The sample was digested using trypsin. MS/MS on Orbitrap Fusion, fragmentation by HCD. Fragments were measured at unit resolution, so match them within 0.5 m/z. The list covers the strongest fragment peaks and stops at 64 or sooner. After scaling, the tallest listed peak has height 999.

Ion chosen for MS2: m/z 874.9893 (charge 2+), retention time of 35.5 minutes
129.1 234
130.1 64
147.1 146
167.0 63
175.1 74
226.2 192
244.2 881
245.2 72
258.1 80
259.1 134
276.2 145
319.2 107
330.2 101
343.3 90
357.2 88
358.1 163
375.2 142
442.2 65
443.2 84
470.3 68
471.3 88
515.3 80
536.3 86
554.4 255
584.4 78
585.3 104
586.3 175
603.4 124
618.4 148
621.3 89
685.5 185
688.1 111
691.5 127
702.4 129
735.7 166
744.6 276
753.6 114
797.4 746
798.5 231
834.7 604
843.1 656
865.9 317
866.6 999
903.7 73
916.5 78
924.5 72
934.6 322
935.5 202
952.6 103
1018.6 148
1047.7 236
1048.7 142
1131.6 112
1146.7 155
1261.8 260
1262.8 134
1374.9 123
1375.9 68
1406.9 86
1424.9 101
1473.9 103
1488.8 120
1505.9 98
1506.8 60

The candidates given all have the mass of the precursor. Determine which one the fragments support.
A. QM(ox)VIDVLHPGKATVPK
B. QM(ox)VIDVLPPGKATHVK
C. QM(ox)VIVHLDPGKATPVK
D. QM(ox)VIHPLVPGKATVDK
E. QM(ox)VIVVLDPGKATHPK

Candidate A. Ion types: b and y; matched: 20 for A, 12 for B, 12 for C, 9 for D and 10 for E.

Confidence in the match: 99%
Ions assigned: 129.1 = y(1)-H2O; 147.1 = y(1); 226.2 = y(2)-H2O; 244.2 = y(2); 258.1 = b(2)-H2O; 259.1 = b(2)-NH3; 276.2 = b(2); 343.3 = y(3); 357.2 = b(3)-H2O; 358.1 = b(3)-NH3; 375.2 = b(3); 470.3 = b(4)-H2O; 471.3 = b(4)-NH3; 515.3 = y(5); 585.3 = b(5)-H2O; 586.3 = b(5)-NH3; 603.4 = b(5); 685.5 = b(6)-NH3; 688.1 = y(13)++; 702.4 = b(6); 753.6 = b(14)++; 797.4 = y(8); 865.9 = p-H2O++; 916.5 = y(9)-H2O; 924.5 = a(8); 934.6 = y(9); 952.6 = b(8); 1047.7 = y(10); 1048.7 = y(10) isotope; 1146.7 = y(11); 1261.8 = y(12); 1262.8 = y(12) isotope; 1374.9 = y(13); 1375.9 = y(13) isotope; 1406.9 = b(13); 1473.9 = y(14); 1488.8 = b(14)-NH3; 1505.9 = b(14); 1506.8 = b(14) isotope